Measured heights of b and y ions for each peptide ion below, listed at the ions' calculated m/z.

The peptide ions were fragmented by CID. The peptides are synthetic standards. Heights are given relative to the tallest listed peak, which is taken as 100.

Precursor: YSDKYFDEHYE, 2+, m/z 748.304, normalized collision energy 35
[251.103,2] (b2)
[311.124,15] (y2)
[329.148,3] (b5^2)
[346.630,3] (y5^2)
[366.130,16] (b3)
[420.164,3] (y6^2)
[448.183,11] (y3)
[460.195,3] (b7^2)
[494.225,16] (b4)
[501.696,11] (y7^2)
[565.743,24] (y8^2)
[577.225,54] (y4)
[593.246,50] (b9^2)
[623.257,17] (y9^2)
[657.288,23] (b5)
[666.773,21] (y10^2)
[674.778,100] (b10^2)
[692.252,37] (y5)
[804.356,19] (b6)
[839.321,27] (y6)
[919.383,60] (b7)
[1002.384,44] (y7)
[1048.426,17] (b8)
[1130.479,11] (y8)
[1185.485,32] (b9)
[1245.506,6] (y9)
[1332.538,1] (y10)
[1348.548,6] (b10)

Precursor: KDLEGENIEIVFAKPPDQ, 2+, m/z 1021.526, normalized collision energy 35
[357.213,2] (b3)
[359.156,7] (y3)
[456.209,100] (y4)
[486.256,3] (b4)
[543.277,1] (b5)
[584.304,21] (y5)
[655.341,11] (y6)
[672.320,4] (b6)
[786.363,4] (b7)
[793.925,1] (b14^2)
[802.409,37] (y7)
[842.451,7] (b15^2)
[843.423,2] (y15^2)
[890.978,8] (b16^2)
[899.447,24] (b8)
[901.478,21] (y8)
[948.491,58] (b17^2)
[957.478,5] (y17^2)
[1028.490,4] (b9)
[1141.573,25] (b10)
[1143.604,14] (y10)
[1240.642,49] (b11)
[1256.688,4] (y11)
[1370.731,9] (y12)
[1387.710,21] (b12)
[1458.747,44] (b13)
[1499.774,2] (y13)
[1556.796,7] (y14)
[1586.842,80] (b14)
[1683.895,2] (b15)
[1685.838,3] (y15)
[1780.948,1] (b16)
[1798.922,7] (y16)
[1913.949,1] (y17)

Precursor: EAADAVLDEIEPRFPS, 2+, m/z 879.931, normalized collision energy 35
[350.171,1] (y3)
[506.272,2] (y4)
[557.257,4] (b6)
[603.325,100] (y5)
[670.341,4] (b7)
[705.349,1] (b13^2)
[732.367,28] (y6)
[744.372,2] (y13^2)
[778.883,7] (b14^2)
[779.891,4] (y14^2)
[785.368,4] (b8)
[827.410,6] (b15^2)
[845.452,7] (y7)
[914.410,7] (b9)
[974.494,5] (y8)
[1027.494,20] (b10)
[1089.521,11] (y9)
[1156.537,60] (b11)
[1202.605,14] (y10)
[1253.590,1] (b12)
[1301.674,3] (y11)
[1372.711,1] (y12)
[1409.691,2] (b13)
[1556.759,4] (b14)

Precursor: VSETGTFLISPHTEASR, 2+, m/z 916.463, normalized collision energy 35
[333.188,2] (y3)
[462.231,3] (y4)
[474.219,1] (b5)
[563.278,3] (y5)
[629.333,1] (y11^2)
[679.857,1] (y12^2)
[700.337,5] (y6)
[708.367,3] (y13^2)
[722.336,2] (b7)
[758.891,6] (y14^2)
[785.891,1] (b15^2)
[797.390,43] (y7)
[823.413,4] (y15^2)
[829.407,1] (b16^2)
[835.420,6] (b8)
[866.929,7] (y16^2)
[884.422,100] (y8)
[948.504,7] (b9)
[997.506,36] (y9)
[1035.536,3] (b10)
[1110.590,27] (y10)
[1257.659,13] (y11)
[1269.647,2] (b12)
[1358.706,3] (y12)
[1370.695,3] (b13)
[1415.728,3] (y13)
[1499.738,3] (b14)
[1570.775,2] (b15)
[1657.807,2] (b16)

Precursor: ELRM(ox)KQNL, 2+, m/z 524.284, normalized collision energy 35
[246.145,12] (y2)
[374.203,8] (y3)
[399.235,8] (b3)
[401.716,12] (b6^2)
[403.221,12] (y6^2)
[458.737,62] (b7^2)
[459.763,100] (y7^2)
[502.298,38] (y4)
[546.270,8] (b4)
[674.365,31] (b5)
[802.424,23] (b6)

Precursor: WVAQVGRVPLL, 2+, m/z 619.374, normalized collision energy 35
[245.186,3] (y2)
[286.155,9] (b2)
[299.208,3] (y5^2)
[342.239,30] (y3)
[357.192,4] (b3)
[441.307,9] (y4)
[448.759,7] (b8^2)
[476.801,4] (y9^2)
[485.251,6] (b4)
[497.285,15] (b9^2)
[526.335,3] (y10^2)
[553.827,100] (b10^2)
[584.319,16] (b5)
[597.408,34] (y5)
[641.341,2] (b6)
[654.430,30] (y6)
[753.498,13] (y7)
[797.442,9] (b7)
[881.557,7] (y8)
[896.510,59] (b8)
[952.594,26] (y9)
[993.563,2] (b9)
[1106.647,5] (b10)

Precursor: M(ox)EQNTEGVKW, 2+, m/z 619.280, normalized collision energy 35
[205.097,11] (y1)
[277.085,11] (b2)
[333.192,100] (y2)
[405.144,10] (b3)
[432.261,6] (y3)
[481.241,1] (y8^2)
[489.282,29] (y4)
[517.235,4] (b9^2)
[519.187,8] (b4)
[719.372,9] (y6)
[749.277,11] (b6)
[806.299,3] (b7)
[833.415,18] (y7)
[905.367,62] (b8)
[961.474,19] (y8)
[1033.462,14] (b9)

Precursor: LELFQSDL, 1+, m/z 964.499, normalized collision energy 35
[356.218,6] (b3)
[462.219,14] (y4)
[503.286,8] (b4)
[609.288,18] (y5)
[631.345,41] (b5)
[718.377,23] (b6)
[722.372,34] (y6)
[833.404,100] (b7)
[851.415,7] (y7)

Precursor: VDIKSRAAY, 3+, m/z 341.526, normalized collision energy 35
[182.081,5] (y1)
[215.103,8] (b2)
[324.155,3] (y3)
[348.195,3] (y6^2)
[404.737,51] (y7^2)
[421.248,10] (b8^2)
[462.251,100] (y8^2)
[567.289,2] (y5)

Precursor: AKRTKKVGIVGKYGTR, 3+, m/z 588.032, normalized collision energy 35
[175.119,1] (y1)
[293.195,1] (b5^2)
[312.677,2] (y5^2)
[333.188,5] (y3)
[341.188,3] (y6^2)
[356.240,3] (b3)
[357.243,10] (b6^2)
[390.722,9] (y7^2)
[406.777,15] (b7^2)
[435.288,4] (b8^2)
[447.264,3] (y8^2)
[457.288,2] (b4)
[475.775,15] (y9^2)
[491.830,41] (b9^2)
[496.251,24] (y4)
[525.309,15] (y10^2)
[541.364,100] (b10^2)
[569.875,24] (b11^2)
[624.346,11] (y5)
[633.922,28] (b12^2)
[653.404,2] (y12^2)
[681.368,70] (y6)
[703.928,6] (y13^2)
[713.478,12] (b6)
[715.454,9] (b13^2)
[743.964,2] (b14^2)
[780.436,46] (y7)
[781.978,7] (y14^2)
[794.488,10] (b15^2)
[812.547,8] (b7)
[869.568,4] (b8)
[893.520,5] (y8)
[950.542,14] (y9)
[982.652,4] (b9)
[1049.610,4] (y10)